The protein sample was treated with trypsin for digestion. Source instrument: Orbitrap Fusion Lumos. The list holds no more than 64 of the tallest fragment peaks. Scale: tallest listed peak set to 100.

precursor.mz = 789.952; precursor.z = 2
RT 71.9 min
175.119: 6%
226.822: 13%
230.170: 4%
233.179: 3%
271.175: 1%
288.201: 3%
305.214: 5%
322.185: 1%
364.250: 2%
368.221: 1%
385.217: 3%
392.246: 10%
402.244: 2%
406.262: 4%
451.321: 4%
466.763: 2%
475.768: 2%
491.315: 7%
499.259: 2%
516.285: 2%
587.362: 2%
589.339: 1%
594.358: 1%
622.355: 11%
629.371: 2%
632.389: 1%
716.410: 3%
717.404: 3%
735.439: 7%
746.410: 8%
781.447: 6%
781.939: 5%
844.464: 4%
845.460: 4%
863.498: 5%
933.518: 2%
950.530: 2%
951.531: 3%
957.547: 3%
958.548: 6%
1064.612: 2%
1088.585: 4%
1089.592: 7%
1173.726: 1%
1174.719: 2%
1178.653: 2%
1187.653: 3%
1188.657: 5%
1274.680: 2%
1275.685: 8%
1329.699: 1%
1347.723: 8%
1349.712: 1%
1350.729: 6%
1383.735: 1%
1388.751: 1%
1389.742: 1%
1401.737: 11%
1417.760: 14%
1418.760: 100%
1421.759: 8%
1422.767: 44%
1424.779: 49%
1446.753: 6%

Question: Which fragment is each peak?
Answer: y1 +R = 175.12; y2 +I = 288.20; y3 +N = 402.24; y4 +N = 516.29; y5 +L = 629.37; y6 +S = 716.41; y7 +Q = 844.46; y8 +L = 957.55; y9 +M = 1088.59; y10 +V = 1187.65; b1 +[TMTpro]-S = 392.25; b2 +V = 491.32; b3 +M = 622.36; b4 +L = 735.44; b5 +Q = 863.50; b6 +S = 950.53; y2-NH3 = 271.18; y3-NH3 = 385.22; y4-NH3 = 499.26; b9-NH3 = 1274.68; a1 = 364.25; a3 = 594.36; intact tag = 305.21; y7 13C = 845.46

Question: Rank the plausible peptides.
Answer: [TMTpro]-SVMLQSLNNIR (0.99)

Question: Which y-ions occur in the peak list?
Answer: y1, y2, y3, y4, y5, y6, y7, y8, y9 and y10.